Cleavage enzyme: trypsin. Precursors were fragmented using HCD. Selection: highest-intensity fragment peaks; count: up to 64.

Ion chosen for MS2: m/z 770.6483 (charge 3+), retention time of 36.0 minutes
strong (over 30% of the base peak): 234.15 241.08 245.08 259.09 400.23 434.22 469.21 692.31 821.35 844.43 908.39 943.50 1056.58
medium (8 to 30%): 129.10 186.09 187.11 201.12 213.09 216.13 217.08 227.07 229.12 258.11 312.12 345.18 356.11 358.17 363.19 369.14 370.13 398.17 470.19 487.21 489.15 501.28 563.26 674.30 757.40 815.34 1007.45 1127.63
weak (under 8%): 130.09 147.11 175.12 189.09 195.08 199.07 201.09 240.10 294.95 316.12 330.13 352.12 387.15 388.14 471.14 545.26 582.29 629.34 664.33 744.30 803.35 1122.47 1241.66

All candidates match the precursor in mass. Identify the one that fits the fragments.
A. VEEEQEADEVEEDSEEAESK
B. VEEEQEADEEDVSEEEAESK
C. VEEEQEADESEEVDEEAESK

Chosen: B (VEEEQEADEEDVSEEEAESK).

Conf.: 0.99
Fragment annotation: 129.10 y1-H2O, 130.09 y1-NH3, 147.11 y1, 201.12 a2, 216.13 y2-H2O, 229.12 b2, 234.15 y2, 312.12 int EEA-H2O, 316.12 int EAD, 330.13 int EEA, 345.18 y3-H2O, 363.19 y3, 369.14 int EEQ-H2O, 370.13 int EEE-H2O, 387.15 int EEQ, 388.14 int EEE, 434.22 y4, 489.15 int DEED, 545.26 y5-H2O, 563.26 y5, 674.30 y6-H2O, 692.31 y6, 744.30 b6, 803.35 y7-H2O, 815.34 b7, 821.35 y7, 908.39 y8, 1007.45 y9, 1122.47 y10